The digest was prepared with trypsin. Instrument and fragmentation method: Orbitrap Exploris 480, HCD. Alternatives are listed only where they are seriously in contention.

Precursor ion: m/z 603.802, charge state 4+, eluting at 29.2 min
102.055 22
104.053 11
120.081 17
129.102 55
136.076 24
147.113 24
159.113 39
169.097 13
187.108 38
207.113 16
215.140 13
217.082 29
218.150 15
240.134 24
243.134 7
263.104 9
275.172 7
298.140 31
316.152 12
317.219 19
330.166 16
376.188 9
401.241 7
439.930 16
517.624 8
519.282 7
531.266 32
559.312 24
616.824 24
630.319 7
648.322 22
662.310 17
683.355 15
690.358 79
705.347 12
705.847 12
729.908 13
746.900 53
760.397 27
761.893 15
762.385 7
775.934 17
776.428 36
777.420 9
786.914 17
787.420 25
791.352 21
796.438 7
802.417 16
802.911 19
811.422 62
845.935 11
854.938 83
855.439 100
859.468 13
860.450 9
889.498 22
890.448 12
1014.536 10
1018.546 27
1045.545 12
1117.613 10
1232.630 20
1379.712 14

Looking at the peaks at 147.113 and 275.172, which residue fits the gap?
For a gap of 128.059, the match is glutamine (Q), with residue mass 128.059.

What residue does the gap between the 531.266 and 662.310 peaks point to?
The gap amounts to 131.044; the matching residue is methionine (M) at residue mass 131.040.

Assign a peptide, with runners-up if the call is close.
RYPNMEVLNSYWVGQDGKQK (confidence 99%)

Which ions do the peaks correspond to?
- 147.113: y(1)
- 275.172: y(2)
- 760.397: y(7)
- 859.468: y(8)
- 1045.545: y(9)
- 648.322: y(11)++
- 705.347: y(12)++
- 761.893: y(13)++
- 811.422: y(14)++
- 531.266: b(4)
- 662.310: b(5)
- 791.352: b(6)
- 129.102: y(1)-H2O
- 802.417: y(14)-H2O++
- 802.911: y(14)-NH3++
- 102.055: imm. E
- 104.053: imm. M
- 136.076: imm. Y
- 705.847: y(12)++ M+1
Looks chimeric with: VSEIFDVELKESDVAK, 3+, precursor 603.32. Ions: b(2) 187.108, y(2) 218.150, b(3) 316.152, y(3) 317.219, y(5) 519.282, y(8) 889.498, y(9) 1018.546, y(10) 1117.613, y(12) 1379.712